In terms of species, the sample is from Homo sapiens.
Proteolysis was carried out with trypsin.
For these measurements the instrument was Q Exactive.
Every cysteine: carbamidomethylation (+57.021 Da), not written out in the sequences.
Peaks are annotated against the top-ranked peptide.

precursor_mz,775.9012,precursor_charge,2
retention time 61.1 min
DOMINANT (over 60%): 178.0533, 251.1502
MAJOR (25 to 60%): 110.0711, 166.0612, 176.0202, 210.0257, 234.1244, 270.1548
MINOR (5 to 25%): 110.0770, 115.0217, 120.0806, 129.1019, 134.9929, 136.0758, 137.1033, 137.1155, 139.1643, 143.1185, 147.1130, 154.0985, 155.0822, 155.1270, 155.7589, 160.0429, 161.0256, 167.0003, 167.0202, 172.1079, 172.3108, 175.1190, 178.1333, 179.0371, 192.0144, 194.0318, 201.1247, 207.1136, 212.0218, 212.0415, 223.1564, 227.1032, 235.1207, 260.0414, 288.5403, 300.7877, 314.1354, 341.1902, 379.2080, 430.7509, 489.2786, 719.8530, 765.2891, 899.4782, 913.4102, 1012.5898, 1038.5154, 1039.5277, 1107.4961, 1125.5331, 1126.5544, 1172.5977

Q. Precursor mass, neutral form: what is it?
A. The expression (m/z − 1.00728) × 2 evaluates to 1549.788 Da.

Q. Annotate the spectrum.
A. imm(H) = 110.0711; y1-H2O = 137.1155; y1 = 155.1270; a2 = 223.1564; b2 = 251.1502; y2 = 270.1548; y3 = 341.1902; b3 = 379.2080; y8 = 899.4782; y10 = 1172.5977

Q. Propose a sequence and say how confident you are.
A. IHQCISINMLADK[Label:13C(6)15N(2)]
Posterior probability: 0.99